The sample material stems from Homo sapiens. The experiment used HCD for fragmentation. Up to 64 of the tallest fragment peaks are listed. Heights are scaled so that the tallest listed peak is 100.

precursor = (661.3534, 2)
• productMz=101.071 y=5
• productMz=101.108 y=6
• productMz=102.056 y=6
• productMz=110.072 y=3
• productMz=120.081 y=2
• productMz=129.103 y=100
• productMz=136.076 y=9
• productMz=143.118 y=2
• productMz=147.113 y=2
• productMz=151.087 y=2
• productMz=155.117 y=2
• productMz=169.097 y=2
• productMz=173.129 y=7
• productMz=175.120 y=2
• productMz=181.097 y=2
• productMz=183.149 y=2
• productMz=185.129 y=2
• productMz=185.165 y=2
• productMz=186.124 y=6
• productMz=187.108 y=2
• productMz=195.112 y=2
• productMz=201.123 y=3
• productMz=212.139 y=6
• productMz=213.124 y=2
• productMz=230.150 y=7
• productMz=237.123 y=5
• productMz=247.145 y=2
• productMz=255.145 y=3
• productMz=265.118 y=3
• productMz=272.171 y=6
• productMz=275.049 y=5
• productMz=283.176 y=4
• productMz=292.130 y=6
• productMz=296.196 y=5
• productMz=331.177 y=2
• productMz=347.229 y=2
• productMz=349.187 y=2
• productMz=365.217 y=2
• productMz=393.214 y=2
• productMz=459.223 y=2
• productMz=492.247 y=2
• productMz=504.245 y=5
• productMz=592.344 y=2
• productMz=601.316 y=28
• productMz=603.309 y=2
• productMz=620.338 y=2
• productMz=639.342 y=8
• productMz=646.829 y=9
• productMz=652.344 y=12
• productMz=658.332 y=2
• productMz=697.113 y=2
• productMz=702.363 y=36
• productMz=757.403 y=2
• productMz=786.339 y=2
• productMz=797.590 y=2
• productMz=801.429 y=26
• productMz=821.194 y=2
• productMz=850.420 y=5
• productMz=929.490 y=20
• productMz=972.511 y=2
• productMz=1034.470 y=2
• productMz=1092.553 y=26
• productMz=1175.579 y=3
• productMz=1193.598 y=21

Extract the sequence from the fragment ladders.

The neutral mass calculated from the precursor m/z 661.3534 and charge 2+ is 1320.692 Da.

y ladder as read from the C-terminus, with water plus a proton (19.018) as the base:
y1 175.120: +156.102 = R
y2 272.171: +97.051 = P
y(n) 601.316: +329.145 = a gap, not read here
y(n) 702.363: +101.047 = T
y(n) 801.429: +99.066 = V
y(n) 929.490: +128.061 = Q
y(n) 1092.553: +163.063 = Y
y(n) 1193.598: +101.045 = T
Going from the last y ion to the whole peptide (MH+): 128.10 = K

For the b series, read from the N-terminus and start from a proton (1.007):
b2 230.150: +229.143 = tentatively K + T, order unknown
b3 393.214: +163.064 = Y
b5 620.338: +227.124 = tentatively A + R, or L/I + N, or Q + V, order unknown

So far the sequence reads KTYQVT[329.145 Da]PR, with masses in place of the unread parts.

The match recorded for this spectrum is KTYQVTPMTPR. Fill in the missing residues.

Gap 329.145 -> PMT (329.141)
Its calculated mass is 1320.686 Da, and the precursor gives 1320.692.

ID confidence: high, 99%
What each peak is: Imm-Q = 101.071; a1 = 101.108; Imm-Y = 136.076; VT-CO internal = 173.129; y1 = 175.120; VT internal = 201.123; b2-H2O = 212.139; b2-NH3 = 213.124; b2 = 230.150; TY-CO internal = 237.123; y2-NH3 = 255.145; TY internal = 265.118; y2 = 272.171; YQ internal = 292.130; a3 = 365.217; b3 = 393.214; TYQV internal = 492.247; b4-NH3 = 504.245; a5 = 592.344; y5 = 601.316; b5-NH3 = 603.309; b5 = 620.338; precursor-H2O++ = 652.344; y6 = 702.363; y7 = 801.429; y8 = 929.490; y9 = 1092.553; y10-H2O = 1175.579; y10 = 1193.598